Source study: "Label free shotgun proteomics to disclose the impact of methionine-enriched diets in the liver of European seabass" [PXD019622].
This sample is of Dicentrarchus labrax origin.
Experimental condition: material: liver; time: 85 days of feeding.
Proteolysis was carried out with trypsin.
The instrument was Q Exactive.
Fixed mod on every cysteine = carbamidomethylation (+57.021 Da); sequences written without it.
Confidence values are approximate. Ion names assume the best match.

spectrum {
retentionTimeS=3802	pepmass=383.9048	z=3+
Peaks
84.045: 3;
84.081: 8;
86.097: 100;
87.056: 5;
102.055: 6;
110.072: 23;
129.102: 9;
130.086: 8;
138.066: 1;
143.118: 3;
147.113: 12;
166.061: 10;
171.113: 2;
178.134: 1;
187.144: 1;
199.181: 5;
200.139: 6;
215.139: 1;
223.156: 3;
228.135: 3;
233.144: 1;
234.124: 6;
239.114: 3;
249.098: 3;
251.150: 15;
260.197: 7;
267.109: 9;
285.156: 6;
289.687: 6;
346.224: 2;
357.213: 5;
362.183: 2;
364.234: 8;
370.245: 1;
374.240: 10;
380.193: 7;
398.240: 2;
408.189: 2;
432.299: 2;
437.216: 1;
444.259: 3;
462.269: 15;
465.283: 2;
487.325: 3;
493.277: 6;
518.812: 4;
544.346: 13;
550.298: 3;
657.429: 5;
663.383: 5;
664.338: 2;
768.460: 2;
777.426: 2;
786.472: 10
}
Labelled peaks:
147.113: y1+ +K
260.197: y2+ +L
374.240: y3+ +N
487.325: y4+ +L
544.346: y5+ +G
657.429: y6+ +L
786.472: y7+ +E
462.269: y8++ +H
518.812: y9++ +I
364.234: b3+ +LIH
493.277: b4+ +E
663.383: b6+ +LG
129.102: y1-H2O+
130.086: y1-NH3+
357.213: y3-NH3+
768.460: y7-H2O+
346.224: b3-H2O+
199.181: a2+
465.283: a4+
143.118: internal LG-CO
171.113: internal LG
200.139: internal LN-CO
223.156: internal IH-CO
228.135: internal LN
239.114: internal HE-CO
249.098: internal HE-H2O
251.150: internal IH
267.109: internal HE
285.156: internal GLN
362.183: internal IHE-H2O
380.193: internal IHE
398.240: internal LGLN
437.216: internal HELG
84.045: immonium E-H2O
84.081: immonium K-NH3
86.097: immonium L/I
87.056: immonium N
102.055: immonium E
110.072: immonium H
Best candidate: LIHELGLNLK, confident, 99%
Molecular formula: C53H92N14O14; Calculated monoisotopic mass: 1148.6917 Da; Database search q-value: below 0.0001; From protein: Persulfide dioxygenase ETHE1, mitochondrial (ethe1, A0A8P4KDW4); Protein positions: 107-116; Neutral mass: 1148.693 Da; Residues the ladder does not order: none